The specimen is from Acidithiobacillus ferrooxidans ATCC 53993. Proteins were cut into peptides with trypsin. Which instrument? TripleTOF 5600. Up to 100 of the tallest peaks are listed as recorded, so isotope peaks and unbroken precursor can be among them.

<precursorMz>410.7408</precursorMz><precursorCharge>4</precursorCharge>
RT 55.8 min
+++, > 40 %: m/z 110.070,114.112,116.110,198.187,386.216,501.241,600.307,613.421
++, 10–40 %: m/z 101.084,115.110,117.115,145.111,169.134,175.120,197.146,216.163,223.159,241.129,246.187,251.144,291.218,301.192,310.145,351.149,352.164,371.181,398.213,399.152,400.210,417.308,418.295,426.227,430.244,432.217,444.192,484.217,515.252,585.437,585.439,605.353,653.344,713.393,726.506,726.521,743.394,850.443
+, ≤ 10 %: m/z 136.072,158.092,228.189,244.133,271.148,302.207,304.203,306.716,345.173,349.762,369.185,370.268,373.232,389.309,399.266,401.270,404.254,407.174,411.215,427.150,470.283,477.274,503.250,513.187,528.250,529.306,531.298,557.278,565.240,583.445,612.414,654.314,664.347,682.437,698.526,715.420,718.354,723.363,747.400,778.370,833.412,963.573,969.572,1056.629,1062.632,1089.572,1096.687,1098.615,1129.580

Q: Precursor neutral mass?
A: 1638.934 Da, the result of (m/z minus 1.00728) times 4.

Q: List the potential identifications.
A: [iTRAQ4plex]-K[iTRAQ4plex]PVLHLVDQM[Oxidation]R
P(correct): 0.90

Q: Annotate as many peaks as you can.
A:
- 110.070: H immonium
- 114.112: reporter ion
- 115.110: reporter ion
- 116.110: reporter ion
- 117.115: reporter ion
- 145.111: cleaved tag
- 158.092: y1-NH3+
- 175.120: y1+
- 386.216: y3-CH4SO+
- 389.309: a1+
- 417.308: b1+
- 501.241: y4-CH4SO+
- 565.240: y4+
- 585.437: a3+
- 600.307: y5-CH4SO+
- 613.421: b3+
- 713.393: y6-CH4SO+
- 726.506: b4+

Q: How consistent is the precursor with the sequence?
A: Calc. m/z 410.7444, error -8.7 ppm.

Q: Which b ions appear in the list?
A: b1, b3 and b4.

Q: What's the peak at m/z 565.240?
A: m/z 565.240 = y4+; the last 4 residues (DQMR), charge 1+.